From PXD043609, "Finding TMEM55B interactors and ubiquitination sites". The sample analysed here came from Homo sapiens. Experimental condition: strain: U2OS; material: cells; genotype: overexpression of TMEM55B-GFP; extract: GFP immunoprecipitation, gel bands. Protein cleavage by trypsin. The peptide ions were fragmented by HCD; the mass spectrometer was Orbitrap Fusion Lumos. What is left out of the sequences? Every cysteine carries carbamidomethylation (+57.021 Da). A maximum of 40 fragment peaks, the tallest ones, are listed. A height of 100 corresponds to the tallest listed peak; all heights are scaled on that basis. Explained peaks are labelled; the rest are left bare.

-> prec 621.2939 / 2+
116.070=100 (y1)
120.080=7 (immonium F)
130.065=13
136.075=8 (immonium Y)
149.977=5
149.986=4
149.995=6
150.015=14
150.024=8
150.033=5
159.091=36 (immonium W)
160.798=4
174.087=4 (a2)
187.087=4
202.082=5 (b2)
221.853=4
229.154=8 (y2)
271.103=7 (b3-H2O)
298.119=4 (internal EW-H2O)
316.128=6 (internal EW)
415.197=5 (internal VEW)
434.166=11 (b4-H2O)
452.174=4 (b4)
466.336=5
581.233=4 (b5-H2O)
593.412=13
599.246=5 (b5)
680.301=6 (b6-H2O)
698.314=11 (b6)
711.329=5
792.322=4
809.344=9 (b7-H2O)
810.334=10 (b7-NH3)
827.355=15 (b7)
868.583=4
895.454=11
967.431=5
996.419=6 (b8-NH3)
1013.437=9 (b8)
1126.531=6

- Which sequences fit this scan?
  NSSYFVEWIP
Probability: 0.99

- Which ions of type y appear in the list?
  y1 and y2.